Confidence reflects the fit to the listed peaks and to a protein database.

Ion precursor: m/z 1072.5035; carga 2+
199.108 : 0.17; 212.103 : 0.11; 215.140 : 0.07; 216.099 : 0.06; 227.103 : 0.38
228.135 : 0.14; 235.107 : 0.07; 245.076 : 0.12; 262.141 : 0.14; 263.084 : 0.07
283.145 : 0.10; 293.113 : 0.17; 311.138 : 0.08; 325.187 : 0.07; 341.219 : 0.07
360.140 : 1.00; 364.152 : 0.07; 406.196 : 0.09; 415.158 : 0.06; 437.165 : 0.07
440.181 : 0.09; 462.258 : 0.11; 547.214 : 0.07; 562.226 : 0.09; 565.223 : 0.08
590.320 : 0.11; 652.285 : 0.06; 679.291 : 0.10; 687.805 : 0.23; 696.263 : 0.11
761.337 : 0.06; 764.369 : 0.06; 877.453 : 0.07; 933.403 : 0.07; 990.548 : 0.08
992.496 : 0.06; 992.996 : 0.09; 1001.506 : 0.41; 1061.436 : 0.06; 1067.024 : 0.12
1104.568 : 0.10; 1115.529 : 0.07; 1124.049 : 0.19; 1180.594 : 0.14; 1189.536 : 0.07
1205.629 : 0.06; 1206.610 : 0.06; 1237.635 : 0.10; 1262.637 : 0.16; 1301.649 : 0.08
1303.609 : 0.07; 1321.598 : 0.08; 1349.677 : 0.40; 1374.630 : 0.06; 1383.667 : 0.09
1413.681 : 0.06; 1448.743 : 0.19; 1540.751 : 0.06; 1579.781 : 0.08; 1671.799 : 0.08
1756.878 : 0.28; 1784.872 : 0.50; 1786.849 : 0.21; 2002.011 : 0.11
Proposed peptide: SSFDQMVSGTSFQRLIPED
Estimated probability: 99%
PTMs: none
Formula: C92H142N24O33S
Theoretical neutral mass: 2142.9892 Da
Precursor mass error: +1.5 ppm
Matched intensity: 39%
Source protein: 2-oxoglutarate dehydrogenase-like, mitochondrial (Ogdhl, E9Q7L0)
Location: 875-893
Cleavage: one end was not made by the enzyme
Stretches of unproven order: S1-D4, S11-L15, E18-D19
Fragment annotation: y3 (360.140); b16 (1784.872); y12 (1349.677); a16 (1756.878); y13 (1448.743); y11 (1262.637); y2-H2O (245.076); b6 (696.263); y9 (1104.568); b5 (565.223); y14 (1579.781); b15 (1671.799); b4 (437.165); b5-H2O (547.214); y2 (263.084); y10 (1205.629)

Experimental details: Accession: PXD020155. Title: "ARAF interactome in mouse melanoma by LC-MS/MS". The specimen is from Mus musculus. Conditions of this sample: strain: NRAS-mutated mouse melanoma cells; material: cultured melanoma cells; medium: HAM F-12 with 10% fetal bovine serum; extract: anti-ARAF immunoprecipitation, on-bead tryptic digest. Proteins were cut into peptides with trypsin. Fragmentation by HCD; spectra measured on Q Exactive HF-X.